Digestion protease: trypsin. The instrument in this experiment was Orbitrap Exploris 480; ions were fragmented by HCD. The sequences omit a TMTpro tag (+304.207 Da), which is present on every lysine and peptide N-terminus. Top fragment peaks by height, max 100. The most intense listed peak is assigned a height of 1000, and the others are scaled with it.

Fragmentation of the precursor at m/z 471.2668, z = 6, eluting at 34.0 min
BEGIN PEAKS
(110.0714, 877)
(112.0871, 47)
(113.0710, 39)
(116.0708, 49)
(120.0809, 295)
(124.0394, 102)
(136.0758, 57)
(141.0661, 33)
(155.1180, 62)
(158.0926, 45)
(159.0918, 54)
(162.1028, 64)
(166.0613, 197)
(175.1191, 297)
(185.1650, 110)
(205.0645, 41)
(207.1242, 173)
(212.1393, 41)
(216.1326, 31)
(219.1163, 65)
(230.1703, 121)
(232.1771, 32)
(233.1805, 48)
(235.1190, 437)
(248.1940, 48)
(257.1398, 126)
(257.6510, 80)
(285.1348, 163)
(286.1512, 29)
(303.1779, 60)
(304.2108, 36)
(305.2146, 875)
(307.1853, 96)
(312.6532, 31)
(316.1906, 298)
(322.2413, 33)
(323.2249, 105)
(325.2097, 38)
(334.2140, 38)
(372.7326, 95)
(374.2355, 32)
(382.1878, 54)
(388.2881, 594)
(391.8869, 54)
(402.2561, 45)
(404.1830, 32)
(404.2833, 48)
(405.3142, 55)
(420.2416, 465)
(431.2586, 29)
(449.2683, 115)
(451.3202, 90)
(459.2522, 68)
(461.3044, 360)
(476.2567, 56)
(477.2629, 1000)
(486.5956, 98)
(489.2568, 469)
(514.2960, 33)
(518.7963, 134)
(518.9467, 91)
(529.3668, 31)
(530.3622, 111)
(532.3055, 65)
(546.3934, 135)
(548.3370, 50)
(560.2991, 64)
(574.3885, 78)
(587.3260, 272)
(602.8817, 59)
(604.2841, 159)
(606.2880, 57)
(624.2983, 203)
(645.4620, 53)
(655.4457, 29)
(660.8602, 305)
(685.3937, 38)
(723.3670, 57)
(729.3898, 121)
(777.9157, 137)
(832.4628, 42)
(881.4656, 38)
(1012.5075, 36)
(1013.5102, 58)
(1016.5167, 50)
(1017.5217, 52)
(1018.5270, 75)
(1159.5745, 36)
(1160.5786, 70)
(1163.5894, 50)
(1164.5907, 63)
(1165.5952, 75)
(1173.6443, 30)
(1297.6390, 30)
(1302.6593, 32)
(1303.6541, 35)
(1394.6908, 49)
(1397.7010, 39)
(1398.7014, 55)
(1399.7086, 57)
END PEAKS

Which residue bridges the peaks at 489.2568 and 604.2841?
The interval measures 115.0273 and matches aspartate (D), residue mass 115.0269.

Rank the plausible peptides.
#1 N[+0.9840]GM[+15.9949]VLKPHFHKDWQR (prob. 99%)

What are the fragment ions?
175.1191 (y1), 303.1779 (y2), 489.2568 (y3), 604.2841 (y4), 518.7963 (y5++), 1173.6443 (y6), 587.3260 (y6++), 391.8869 (y6+++), 660.8602 (y7++), 729.3898 (y8++), 486.5956 (y8+++), 777.9157 (y9++), 518.9467 (y9+++), 420.2416 (b1), 477.2629 (b2), 624.2983 (b3), 723.3670 (b4), 158.0926 (y1-NH3), 286.1512 (y2-NH3), 459.2522 (b2-H2O), 560.2991 (b3-CH4SO), 606.2880 (b3-H2O), 449.2683 (a2), 205.0645 (int GM[+15.9949]), 207.1242 (int PH-CO), 235.1190 (int PH), 257.1398 (int HF-CO), 285.1348 (int HF), 382.1878 (int PHF), 530.3622 (int KP), 546.3934 (int LK), 548.3370 (int KD), 645.4620 (int VLK), 685.3937 (int HKD), 832.4628 (int FHKD), 110.0714 (imm(H)), 112.0871 (imm(R-NH3)), 120.0809 (imm(F)), 159.0918 (imm(W)), 305.2146 (whole tag)

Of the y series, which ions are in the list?
y1, y2, y3, y4, y5, y6, y7, y8 and y9.

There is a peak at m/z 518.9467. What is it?
The identity of the m/z 518.9467 peak is y9+++: the last 9 residues (PHFHKDWQR), charge 3+.